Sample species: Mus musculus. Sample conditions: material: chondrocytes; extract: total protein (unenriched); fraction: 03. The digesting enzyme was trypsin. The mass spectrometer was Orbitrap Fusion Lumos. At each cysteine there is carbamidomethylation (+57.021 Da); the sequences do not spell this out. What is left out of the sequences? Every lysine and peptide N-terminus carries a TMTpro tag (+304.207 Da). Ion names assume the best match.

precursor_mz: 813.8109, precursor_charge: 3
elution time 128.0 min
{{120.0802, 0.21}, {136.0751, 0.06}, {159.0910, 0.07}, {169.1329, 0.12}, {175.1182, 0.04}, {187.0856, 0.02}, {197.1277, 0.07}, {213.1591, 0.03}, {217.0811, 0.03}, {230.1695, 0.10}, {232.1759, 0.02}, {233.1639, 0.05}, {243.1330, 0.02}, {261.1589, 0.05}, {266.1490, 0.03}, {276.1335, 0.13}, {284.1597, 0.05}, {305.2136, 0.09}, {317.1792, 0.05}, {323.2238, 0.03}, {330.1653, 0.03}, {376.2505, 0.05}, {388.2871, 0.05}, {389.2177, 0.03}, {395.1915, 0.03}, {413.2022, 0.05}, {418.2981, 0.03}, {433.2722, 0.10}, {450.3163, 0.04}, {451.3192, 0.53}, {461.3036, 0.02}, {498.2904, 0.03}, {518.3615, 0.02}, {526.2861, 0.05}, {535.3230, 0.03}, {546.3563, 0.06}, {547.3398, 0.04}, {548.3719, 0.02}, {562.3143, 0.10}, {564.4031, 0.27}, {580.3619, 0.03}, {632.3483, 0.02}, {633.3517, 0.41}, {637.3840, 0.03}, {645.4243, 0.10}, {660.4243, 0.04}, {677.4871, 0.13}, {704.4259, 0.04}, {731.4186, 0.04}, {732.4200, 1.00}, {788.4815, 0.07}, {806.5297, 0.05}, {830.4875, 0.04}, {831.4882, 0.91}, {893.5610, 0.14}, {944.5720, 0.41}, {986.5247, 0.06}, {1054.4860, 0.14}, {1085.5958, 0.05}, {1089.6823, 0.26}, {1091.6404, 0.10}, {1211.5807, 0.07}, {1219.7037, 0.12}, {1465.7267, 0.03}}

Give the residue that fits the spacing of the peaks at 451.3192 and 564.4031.
The gap comes to 113.0839. The residue that fits is leucine or isoleucine (L/I), residue mass 113.0841.

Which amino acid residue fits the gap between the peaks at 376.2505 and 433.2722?
The residue mass of glycine (G) is 57.0215, which matches the gap of 57.0217.

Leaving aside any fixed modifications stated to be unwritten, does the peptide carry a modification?
Modifications to report: none.

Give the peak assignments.
732.4200 (b5) | 831.4882 (b6) | 451.3192 (y1) | 944.5720 (b7) | 633.3517 (b4) | 564.4031 (y2) | 1089.6823 (y7) | 120.0802 (imm(F)) | 893.5610 (y5) | 677.4871 (y3) | 276.1335 (internal FQ) | 1219.7037 (b9) | 169.1329 (internal PV-CO) | 433.2722 (b2) | 1091.6404 (b8) | 562.3143 (b3) | 305.2136 (intact tag) | 197.1277 (internal PV) | 806.5297 (y4) | 284.1597 (internal PVS) | 413.2022 (internal PVSE) | 376.2505 (b1) | 233.1639 (internal LF-CO) | 261.1589 (internal LF) | 526.2861 (internal PVSEL) | 704.4259 (a5) | 330.1653 (internal SEL) | 266.1490 (internal PVS-H2O) | 389.2177 (internal LFQ) | 217.0811 (internal SE) | 213.1591 (internal VL) | 243.1330 (internal EL)

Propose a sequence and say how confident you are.
AGEAVVLFQMPVSELLK
Confidence in the match: high